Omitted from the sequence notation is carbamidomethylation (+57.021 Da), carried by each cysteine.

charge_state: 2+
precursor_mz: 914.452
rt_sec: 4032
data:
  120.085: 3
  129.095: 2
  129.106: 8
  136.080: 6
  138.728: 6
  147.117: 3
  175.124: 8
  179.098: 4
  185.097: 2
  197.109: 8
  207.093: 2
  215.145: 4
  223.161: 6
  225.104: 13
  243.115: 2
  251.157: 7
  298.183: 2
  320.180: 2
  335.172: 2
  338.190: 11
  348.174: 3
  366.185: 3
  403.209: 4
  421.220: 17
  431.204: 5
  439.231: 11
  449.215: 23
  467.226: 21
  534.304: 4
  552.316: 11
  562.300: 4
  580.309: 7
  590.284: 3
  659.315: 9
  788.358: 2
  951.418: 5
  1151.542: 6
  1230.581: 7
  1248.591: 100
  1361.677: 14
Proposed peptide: ELSHLPSLYEYSAYR
Match probability: 0.90
Chemical formula: C84H122N20O26 | Share of listed intensity explained: 61% | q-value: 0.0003 | Order not shown by the fragments: E1-H4, S7-L8, Y11-R15
Labelled peaks: 439.231 a4 | 449.215 b4-H2O | 467.226 b4 | 552.316 a5 | 562.300 b5-H2O | 580.309 b5 | 590.284 internal PSLYE | 659.315 y5 | 788.358 y6 | 951.418 y7 | 1151.542 y9 | 1230.581 y10-H2O | 1248.591 y10 | 1361.677 y11

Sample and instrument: Digestion was done with trypsin. Mass spectrometer Q Exactive, fragmentation HCD.